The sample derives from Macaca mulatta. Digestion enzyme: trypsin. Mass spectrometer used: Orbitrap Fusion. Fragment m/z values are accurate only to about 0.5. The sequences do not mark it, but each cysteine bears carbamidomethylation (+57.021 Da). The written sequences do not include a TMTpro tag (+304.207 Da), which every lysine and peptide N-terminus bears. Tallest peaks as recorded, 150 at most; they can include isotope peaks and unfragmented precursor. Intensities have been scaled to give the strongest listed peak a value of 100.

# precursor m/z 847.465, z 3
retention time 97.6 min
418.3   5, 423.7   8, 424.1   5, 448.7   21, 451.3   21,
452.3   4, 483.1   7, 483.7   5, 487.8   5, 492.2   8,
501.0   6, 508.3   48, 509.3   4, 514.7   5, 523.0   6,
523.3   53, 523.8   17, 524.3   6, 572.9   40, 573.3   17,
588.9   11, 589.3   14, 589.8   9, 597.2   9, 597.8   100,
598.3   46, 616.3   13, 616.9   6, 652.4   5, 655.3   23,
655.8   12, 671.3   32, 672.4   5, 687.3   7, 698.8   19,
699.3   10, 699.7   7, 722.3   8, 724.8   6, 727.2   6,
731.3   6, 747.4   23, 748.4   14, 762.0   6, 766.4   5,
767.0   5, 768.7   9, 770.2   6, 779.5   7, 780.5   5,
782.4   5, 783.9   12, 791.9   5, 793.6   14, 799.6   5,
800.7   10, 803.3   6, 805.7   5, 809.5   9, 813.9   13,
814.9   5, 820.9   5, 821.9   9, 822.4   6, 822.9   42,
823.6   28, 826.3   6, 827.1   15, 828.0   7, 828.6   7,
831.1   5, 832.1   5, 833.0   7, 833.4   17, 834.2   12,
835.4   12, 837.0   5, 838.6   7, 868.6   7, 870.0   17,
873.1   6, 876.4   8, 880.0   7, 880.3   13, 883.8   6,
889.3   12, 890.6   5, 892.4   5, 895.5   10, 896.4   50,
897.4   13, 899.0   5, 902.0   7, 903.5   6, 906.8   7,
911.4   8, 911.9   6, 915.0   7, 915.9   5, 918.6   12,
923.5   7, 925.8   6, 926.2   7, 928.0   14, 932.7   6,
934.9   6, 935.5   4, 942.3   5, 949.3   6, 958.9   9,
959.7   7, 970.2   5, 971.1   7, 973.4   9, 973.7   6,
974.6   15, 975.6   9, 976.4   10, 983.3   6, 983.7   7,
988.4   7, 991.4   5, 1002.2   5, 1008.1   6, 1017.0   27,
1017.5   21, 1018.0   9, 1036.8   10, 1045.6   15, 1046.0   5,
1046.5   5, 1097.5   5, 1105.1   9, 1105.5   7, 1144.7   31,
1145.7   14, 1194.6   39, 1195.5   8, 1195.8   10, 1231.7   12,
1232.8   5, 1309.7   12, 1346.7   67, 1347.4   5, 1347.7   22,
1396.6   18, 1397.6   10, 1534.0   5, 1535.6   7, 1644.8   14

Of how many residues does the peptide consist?
It has 18 residues.

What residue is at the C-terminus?
K, lysine.

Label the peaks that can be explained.
y1 451.3, y2 508.3, y3 671.3, y4 799.6, y5 896.4, y5++ 448.7, y6++ 492.2, y7 1097.5, y8 1194.6, y8++ 597.8, y9 1309.7, y9++ 655.3, y10 1396.6, y10++ 698.8, y12++ 783.9, b1 418.3, b4 747.4, b6 974.6, b7 1045.6, b7++ 523.3, b8 1144.7, b8++ 572.9, b9 1231.7, b10 1346.7, b11++ 722.3, b13 1644.8, b13++ 822.9, b15++ 935.5, b16++ 1017.0, y4-NH3 782.4, b13-H2O++ 813.9, b3-H2O or b9++ 616.3, y1 13C 452.3, y2 13C 509.3, y3 13C 672.4, b6 13C 975.6, b8 13C 1145.7, y8 13C 1195.5, b9 13C 1232.8, y10 13C 1397.6

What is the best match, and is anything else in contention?
  LSELVQAVSDPNSPQYGK (confident, 99%)

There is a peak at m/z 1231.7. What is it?
m/z 1231.7 represents b9, namely the first 9 residues (LSELVQAVS), charge 1+.

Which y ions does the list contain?
y1, y2, y3, y4, y5, y6, y7, y8, y9, y10 and y12.

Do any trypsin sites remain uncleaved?
No site was missed.

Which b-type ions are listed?
b1, b4, b6, b7, b8, b9, b10, b11, b13, b15 and b16.